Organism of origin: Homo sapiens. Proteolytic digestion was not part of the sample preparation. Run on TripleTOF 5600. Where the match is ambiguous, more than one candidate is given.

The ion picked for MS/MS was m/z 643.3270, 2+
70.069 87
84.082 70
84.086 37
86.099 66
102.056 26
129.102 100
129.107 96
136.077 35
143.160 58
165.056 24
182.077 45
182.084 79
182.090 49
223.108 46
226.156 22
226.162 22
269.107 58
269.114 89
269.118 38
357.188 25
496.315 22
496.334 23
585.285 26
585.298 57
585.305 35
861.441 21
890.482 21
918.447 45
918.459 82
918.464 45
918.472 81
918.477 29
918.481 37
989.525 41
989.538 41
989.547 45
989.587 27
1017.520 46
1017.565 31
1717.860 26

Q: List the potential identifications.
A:
* AERLDYLGVSY, 99%

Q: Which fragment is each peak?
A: 86.099: immonium L/I, 102.056: immonium E, 136.077: immonium Y, 182.084: y1, 269.114: y2, 357.188: b3, 585.298: b5, 861.441: b7, 918.464: b8, 989.538: a9, 1017.520: b9

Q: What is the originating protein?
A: RNA cytidine acetyltransferase (NAT10, Q9H0A0), residues 703 to 713.

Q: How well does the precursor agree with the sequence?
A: Referenced to the computed m/z of 643.3248, the error is +3.4 ppm.

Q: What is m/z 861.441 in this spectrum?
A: m/z 861.441 is b7: the first 7 residues (AERLDYL), charge 1+.